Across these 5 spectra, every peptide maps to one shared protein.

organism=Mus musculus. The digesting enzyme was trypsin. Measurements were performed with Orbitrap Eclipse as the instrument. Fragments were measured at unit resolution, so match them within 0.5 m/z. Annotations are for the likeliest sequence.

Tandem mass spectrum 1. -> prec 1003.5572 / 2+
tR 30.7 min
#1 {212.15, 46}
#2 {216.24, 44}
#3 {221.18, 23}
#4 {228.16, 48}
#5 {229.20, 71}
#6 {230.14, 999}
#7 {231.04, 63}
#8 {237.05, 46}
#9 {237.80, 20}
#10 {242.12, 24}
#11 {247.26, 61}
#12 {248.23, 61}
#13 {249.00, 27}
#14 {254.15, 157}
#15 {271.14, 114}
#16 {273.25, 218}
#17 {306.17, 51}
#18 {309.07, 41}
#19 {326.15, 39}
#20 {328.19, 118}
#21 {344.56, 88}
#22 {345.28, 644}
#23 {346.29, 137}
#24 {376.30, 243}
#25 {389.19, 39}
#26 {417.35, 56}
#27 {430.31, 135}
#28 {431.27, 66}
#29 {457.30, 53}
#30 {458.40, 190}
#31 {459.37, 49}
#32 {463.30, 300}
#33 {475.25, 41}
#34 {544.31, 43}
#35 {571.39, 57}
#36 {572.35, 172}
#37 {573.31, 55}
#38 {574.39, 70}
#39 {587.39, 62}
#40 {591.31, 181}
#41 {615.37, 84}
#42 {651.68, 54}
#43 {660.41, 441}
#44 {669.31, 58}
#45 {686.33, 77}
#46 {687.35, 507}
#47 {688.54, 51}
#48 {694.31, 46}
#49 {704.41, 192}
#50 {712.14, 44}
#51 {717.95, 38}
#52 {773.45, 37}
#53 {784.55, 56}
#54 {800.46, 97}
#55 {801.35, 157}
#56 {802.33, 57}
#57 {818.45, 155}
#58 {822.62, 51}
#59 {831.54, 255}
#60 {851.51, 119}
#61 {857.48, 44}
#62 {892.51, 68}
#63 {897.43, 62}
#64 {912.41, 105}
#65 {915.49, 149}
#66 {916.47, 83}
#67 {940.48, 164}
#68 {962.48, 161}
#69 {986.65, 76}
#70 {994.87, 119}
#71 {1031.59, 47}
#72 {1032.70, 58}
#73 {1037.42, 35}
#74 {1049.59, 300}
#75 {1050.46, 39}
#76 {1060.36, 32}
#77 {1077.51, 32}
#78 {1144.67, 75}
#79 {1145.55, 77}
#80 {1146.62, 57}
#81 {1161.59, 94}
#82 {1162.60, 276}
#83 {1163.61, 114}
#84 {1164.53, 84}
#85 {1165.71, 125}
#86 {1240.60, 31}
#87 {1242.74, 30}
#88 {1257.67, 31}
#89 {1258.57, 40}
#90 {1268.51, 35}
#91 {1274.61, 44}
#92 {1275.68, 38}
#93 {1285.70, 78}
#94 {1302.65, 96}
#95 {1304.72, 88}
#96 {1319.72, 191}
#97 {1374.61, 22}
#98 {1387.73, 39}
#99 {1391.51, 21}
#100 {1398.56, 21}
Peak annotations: y(1) = 376.30 | y(2) = 463.30 | y(3) = 591.31 | y(4) = 704.41 | y(5) = 851.51 | y(7) = 1049.59 | y(9) = 1319.72 | y(9)++ = 660.41 | y(10)++ = 717.95 | y(12)++ = 831.54 | b(1) = 345.28 | b(2) = 458.40 | b(3) = 572.35 | b(4) = 687.35 | b(5) = 801.35 | b(9) = 1302.65 | y(3)-NH3 = 574.39 | y(7)-H2O = 1031.59 | b(4)-H2O = 669.31 | b(6)-NH3 = 940.48 | b(7)-NH3 = 1037.42 | b(9)-NH3 = 1285.70 | a(2) = 430.31 | a(3) = 544.31 | a(5) = 773.45 | a(9) = 1274.61 | a(10) = 1387.73 | precursor-H2O++ = 994.87 | b(2) isotope = 459.37 | b(4) isotope = 688.54 | b(5) isotope = 802.33 | y(7) isotope = 1050.46
Likeliest peptide: (tmt)-DINDNRPTFLQSK(tmt)
Est. probability: 99%

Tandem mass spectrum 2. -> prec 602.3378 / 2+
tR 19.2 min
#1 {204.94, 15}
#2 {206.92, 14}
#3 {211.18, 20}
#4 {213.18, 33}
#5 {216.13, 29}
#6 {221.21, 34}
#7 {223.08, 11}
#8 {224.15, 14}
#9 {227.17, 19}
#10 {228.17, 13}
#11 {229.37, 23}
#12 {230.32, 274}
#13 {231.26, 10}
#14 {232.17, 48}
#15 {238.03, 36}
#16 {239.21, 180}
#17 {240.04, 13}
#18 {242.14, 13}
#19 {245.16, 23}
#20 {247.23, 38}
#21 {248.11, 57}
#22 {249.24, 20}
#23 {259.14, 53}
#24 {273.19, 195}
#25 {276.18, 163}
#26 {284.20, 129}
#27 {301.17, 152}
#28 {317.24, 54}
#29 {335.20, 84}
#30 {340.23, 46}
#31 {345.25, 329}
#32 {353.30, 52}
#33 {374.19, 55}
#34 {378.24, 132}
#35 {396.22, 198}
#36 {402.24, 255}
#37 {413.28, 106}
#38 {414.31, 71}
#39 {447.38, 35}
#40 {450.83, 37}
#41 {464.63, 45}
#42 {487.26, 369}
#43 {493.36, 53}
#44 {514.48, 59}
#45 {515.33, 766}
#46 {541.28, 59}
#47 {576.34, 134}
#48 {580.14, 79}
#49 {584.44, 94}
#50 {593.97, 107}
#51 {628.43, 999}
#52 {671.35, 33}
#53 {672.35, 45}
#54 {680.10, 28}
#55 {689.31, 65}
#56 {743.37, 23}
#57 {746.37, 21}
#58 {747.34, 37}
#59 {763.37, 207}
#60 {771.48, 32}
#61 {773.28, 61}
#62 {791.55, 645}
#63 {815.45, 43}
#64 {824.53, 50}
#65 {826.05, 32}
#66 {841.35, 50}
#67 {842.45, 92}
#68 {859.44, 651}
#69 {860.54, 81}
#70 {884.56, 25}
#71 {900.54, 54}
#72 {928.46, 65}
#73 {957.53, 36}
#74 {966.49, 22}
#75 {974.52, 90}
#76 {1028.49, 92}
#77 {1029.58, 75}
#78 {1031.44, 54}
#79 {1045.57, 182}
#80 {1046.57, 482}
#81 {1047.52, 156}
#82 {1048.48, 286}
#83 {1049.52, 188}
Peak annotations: y(2) = 276.18 | y(3) = 413.28 | y(4) = 576.34 | y(7) = 859.44 | b(1) = 345.25 | b(2) = 402.24 | b(3) = 515.33 | b(4) = 628.43 | b(5) = 791.55 | b(6) = 928.46 | b(7) = 1029.58 | y(2)-NH3 = 259.14 | y(3)-NH3 = 396.22 | y(5)-H2O = 671.35 | y(5)-NH3 = 672.35 | y(7)-NH3 = 842.45 | a(1) = 317.24 | a(2) = 374.19 | a(3) = 487.26 | a(6) = 900.54 | y(7) isotope = 860.54
Likeliest peptide: (tmt)-DGLLYHTR
Est. probability: 99%

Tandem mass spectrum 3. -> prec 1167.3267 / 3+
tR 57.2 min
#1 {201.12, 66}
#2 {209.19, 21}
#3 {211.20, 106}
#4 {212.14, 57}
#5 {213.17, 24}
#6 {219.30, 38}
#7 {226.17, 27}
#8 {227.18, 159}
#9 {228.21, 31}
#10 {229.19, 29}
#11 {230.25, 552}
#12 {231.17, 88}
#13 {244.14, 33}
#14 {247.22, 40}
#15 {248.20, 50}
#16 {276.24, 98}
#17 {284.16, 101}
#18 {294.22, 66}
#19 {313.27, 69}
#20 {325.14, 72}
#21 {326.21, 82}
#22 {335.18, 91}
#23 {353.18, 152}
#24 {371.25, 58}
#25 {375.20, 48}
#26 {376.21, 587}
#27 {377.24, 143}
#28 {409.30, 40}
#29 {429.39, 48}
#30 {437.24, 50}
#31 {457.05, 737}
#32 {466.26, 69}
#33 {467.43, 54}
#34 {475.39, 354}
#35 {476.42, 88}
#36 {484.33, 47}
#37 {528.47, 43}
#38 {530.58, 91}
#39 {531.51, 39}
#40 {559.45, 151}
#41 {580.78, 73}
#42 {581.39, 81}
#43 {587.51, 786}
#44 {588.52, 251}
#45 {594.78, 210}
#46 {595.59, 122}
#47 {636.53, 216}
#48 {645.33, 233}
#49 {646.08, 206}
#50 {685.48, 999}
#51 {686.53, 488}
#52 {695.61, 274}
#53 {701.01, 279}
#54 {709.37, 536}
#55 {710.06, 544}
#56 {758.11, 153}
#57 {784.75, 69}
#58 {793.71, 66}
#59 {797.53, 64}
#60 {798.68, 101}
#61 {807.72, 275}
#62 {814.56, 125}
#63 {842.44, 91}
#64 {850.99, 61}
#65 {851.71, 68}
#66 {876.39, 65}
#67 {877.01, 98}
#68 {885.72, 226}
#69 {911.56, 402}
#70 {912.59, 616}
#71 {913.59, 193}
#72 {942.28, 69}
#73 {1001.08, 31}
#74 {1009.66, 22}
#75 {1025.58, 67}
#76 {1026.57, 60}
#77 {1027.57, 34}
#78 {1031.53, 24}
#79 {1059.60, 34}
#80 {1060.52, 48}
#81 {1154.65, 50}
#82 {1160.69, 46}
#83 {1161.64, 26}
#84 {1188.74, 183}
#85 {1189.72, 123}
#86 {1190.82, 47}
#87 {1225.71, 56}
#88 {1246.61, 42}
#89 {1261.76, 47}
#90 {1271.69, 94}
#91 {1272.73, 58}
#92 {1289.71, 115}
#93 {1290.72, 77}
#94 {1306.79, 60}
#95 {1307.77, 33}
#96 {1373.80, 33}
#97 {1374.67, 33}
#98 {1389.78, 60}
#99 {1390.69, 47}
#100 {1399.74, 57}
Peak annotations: y(1) = 376.21 | y(2) = 475.39 | y(4) = 685.48 | y(5) = 814.56 | y(6) = 911.56 | y(7) = 1025.58 | y(8) = 1154.65 | y(9) = 1225.71 | b(1) = 587.51 | b(4) = 912.59 | b(4)++ = 457.05 | b(5) = 1059.60 | b(5)++ = 530.58 | b(6) = 1188.74 | b(6)++ = 594.78 | b(7) = 1289.71 | b(7)++ = 645.33 | b(8)++ = 709.37 | b(9)++ = 758.11 | b(10)++ = 807.72 | b(11)++ = 850.99 | b(7)-H2O = 1271.69 | b(12)-H2O++ = 885.72 | a(1) = 559.45 | a(7) = 1261.76 | y(1) isotope = 377.24 | y(2) isotope = 476.42 | y(4) isotope = 686.53 | b(4) isotope = 913.59 | b(6) isotope = 1189.72 | b(7) isotope = 1290.72
Likeliest peptide: (tmt)-K(tmt)PLDFETQPVSSIVFQAENPEPLVK(tmt)
Est. probability: 99%

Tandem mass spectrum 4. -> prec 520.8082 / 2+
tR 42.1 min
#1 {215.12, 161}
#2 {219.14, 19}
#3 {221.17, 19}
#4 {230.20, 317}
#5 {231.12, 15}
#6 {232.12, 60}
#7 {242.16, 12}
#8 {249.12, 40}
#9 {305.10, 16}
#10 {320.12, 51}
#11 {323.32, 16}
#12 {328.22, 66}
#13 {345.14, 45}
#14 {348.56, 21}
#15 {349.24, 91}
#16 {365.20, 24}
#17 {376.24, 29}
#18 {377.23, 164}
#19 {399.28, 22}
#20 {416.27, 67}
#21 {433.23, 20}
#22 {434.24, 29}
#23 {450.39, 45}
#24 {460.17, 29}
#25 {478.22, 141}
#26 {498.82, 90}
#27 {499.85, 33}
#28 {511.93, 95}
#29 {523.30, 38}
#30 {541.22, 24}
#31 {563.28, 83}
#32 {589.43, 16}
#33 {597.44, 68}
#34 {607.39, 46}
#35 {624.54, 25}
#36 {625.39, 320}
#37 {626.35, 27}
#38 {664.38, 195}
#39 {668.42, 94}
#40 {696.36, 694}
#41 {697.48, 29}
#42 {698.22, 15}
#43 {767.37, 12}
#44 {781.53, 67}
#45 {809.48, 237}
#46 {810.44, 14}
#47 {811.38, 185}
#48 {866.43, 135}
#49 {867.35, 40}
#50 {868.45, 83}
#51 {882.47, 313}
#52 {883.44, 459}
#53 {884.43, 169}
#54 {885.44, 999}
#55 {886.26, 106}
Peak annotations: y(2) = 232.12 | y(3) = 345.14 | y(4) = 416.27 | y(5) = 563.28 | y(6) = 664.38 | b(1) = 377.23 | b(2) = 478.22 | b(3) = 625.39 | b(4) = 696.36 | b(5) = 809.48 | b(6) = 866.43 | y(2)-NH3 = 215.12 | y(3)-NH3 = 328.22 | y(4)-NH3 = 399.28 | b(2)-H2O = 460.17 | b(3)-H2O = 607.39 | a(1) = 349.24 | a(2) = 450.39 | a(3) = 597.44 | a(4) = 668.42 | a(5) = 781.53 | precursor-H2O++ = 511.93 | b(3) isotope = 626.35 | b(4) isotope = 697.48 | b(5) isotope = 810.44 | b(6) isotope = 867.35
Likeliest peptide: (tmt)-FTFALGR
Est. probability: 99%

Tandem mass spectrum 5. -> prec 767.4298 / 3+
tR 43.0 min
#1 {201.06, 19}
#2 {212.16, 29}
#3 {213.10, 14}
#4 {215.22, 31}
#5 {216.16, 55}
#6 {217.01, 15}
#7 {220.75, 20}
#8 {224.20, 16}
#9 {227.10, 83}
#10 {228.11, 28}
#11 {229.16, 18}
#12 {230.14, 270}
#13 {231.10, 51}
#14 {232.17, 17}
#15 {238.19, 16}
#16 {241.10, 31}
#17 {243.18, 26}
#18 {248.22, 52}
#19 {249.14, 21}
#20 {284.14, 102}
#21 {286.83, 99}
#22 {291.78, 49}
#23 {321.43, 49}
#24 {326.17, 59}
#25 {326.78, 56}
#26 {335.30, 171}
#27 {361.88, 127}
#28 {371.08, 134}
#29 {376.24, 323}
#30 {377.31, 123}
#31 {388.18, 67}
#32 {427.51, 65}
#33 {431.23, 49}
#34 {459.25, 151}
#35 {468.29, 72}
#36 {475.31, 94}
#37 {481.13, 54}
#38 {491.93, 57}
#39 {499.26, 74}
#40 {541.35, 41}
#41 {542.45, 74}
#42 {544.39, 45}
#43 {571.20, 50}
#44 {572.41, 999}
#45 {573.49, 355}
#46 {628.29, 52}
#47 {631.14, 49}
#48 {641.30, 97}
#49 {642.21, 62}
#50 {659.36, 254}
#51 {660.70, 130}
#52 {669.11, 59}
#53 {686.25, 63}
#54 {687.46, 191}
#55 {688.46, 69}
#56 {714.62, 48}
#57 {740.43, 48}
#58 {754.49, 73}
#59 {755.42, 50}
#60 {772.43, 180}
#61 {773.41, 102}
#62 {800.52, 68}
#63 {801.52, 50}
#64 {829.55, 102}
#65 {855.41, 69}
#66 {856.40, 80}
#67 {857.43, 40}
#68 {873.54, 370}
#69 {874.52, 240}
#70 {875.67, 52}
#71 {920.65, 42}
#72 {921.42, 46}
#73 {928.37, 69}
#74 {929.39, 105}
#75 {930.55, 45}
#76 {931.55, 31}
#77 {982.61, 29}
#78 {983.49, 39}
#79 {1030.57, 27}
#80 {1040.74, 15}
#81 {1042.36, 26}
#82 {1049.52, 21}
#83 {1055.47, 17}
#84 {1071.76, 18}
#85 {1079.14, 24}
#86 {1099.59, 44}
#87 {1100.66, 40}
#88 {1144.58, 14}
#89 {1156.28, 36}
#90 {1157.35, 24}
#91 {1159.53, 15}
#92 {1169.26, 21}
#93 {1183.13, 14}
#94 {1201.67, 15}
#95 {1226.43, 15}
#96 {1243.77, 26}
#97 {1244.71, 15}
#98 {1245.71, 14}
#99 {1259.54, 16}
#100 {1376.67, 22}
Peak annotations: y(1) = 376.24 | y(2) = 475.31 | y(3) = 572.41 | y(4) = 687.46 | y(5) = 800.52 | y(6) = 929.39 | y(8) = 1144.58 | y(9) = 1201.67 | y(15)++ = 921.42 | b(2) = 388.18 | b(3) = 459.25 | b(3)++ = 230.14 | b(5) = 659.36 | b(6) = 772.43 | b(7) = 873.54 | b(9) = 1099.59 | b(11) = 1243.77 | b(5)-H2O = 641.30 | b(6)-H2O = 754.49 | a(3) = 431.23 | y(3)++ or b(4)++ = 286.83 | y(3) isotope = 573.49 | y(4) isotope = 688.46 | b(6) isotope = 773.41 | b(7) isotope = 874.52 | y(6) isotope = 930.55 | b(11) isotope = 1244.71
Likeliest peptide: (tmt)-TGAISLTPEGSQELDPVK(tmt)
Est. probability: 99%

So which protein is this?
Cadherin-17 (Cdh17, Q9R100).

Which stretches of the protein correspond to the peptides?
DGLLYHTR (74-81), DINDNRPTFLQSK (117-129), TGAISLTPEGSQELDPVK (185-202), KPLDFETQPVSSIVFQAENPEPLVK (516-540), FTFALGR (702-708).

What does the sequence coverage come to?
71 of 827 residues covered (9%).